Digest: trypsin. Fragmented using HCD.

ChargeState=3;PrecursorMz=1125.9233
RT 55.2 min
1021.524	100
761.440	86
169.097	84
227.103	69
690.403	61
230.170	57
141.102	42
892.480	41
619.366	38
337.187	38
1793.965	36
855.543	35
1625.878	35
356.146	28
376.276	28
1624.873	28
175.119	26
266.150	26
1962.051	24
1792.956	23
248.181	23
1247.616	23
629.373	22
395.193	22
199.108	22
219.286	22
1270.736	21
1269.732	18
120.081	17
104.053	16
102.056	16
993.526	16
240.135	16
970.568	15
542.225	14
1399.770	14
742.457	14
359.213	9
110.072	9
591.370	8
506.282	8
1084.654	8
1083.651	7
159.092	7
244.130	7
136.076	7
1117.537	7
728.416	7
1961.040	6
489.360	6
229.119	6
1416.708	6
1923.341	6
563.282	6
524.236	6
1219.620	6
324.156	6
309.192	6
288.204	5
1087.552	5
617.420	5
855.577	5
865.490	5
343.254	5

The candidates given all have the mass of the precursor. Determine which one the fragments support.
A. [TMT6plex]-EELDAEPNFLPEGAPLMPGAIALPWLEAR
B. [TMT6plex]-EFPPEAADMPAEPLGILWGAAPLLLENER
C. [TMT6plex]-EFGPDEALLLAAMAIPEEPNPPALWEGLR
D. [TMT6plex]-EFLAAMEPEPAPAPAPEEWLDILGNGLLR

Best fit: D

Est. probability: 0.99
Peak identities: 102.056 is E immonium, 104.053 is M immonium, 120.081 is F immonium, 141.102 is internal PA-CO, 159.092 is W immonium, 169.097 is internal PA, 175.119 is y(1), 199.108 is internal EP-CO, 227.103 is internal EP, 229.119 is internal LD, 230.170 is whole tag, 240.135 is internal APA, 266.150 is internal PAP, 288.204 is y(2), 324.156 is internal PEP, 337.187 is internal PAPA, 356.146 is internal EPE, 359.213 is b(1), 395.193 is internal PEPA, 506.282 is b(2), 524.236 is internal PAPEE, 542.225 is internal PEEW, 563.282 is internal PEPAPA, 591.370 is a(3), 619.366 is b(3), 629.373 is y(6), 690.403 is b(4), 742.457 is y(7), 761.440 is b(5), 855.543 is y(8), 892.480 is b(6), 970.568 is y(9), 993.526 is a(7), 1021.524 is b(7), 1083.651 is y(10), 1084.654 is y(10) isotope, 1219.620 is a(9), 1247.616 is b(9), 1269.732 is y(11), 1270.736 is y(11) isotope, 1624.873 is y(14), 1625.878 is y(14) isotope, 1792.956 is y(16), 1793.965 is y(16) isotope, 1961.040 is y(18)